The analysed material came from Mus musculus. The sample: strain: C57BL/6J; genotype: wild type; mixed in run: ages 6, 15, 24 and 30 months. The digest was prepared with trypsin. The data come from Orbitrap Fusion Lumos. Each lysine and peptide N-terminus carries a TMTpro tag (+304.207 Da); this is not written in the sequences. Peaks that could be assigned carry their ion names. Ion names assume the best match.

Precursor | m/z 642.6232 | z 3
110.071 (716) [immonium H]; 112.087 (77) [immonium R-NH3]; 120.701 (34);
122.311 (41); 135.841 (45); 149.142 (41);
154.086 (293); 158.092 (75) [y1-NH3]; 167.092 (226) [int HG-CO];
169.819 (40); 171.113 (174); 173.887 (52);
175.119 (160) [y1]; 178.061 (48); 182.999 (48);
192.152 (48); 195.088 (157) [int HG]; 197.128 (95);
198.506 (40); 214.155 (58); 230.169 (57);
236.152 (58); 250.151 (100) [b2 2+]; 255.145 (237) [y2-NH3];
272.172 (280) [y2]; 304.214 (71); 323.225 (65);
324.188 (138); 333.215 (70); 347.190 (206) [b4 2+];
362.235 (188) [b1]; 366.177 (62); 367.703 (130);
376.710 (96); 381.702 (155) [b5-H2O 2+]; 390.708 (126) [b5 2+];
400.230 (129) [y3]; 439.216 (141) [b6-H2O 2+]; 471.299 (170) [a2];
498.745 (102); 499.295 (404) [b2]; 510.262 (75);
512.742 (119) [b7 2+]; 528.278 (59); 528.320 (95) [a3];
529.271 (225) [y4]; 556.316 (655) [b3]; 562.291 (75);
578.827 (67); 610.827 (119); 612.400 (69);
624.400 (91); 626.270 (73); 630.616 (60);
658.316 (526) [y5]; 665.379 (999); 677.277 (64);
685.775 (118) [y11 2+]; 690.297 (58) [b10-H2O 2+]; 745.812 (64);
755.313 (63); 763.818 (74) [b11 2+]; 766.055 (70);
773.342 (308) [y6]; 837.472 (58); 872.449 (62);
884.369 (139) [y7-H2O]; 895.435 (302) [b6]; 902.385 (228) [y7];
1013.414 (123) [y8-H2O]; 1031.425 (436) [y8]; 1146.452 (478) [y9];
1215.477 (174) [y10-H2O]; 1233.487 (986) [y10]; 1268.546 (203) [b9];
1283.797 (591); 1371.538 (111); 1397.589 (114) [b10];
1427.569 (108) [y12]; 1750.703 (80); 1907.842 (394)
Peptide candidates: {"GHGHSDEEDEEQPR": "99%"}
PTMs: only the fixed ones; Share of listed intensity explained: 64%; Cleavages seen: 13 of 13; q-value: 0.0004; Protein match: DDB1- and CUL4-associated factor 8 (Dcaf8, Q8N7N5); Location: 96-109; Protein's organism: Mus musculus; Observed mass: 1924.848 Da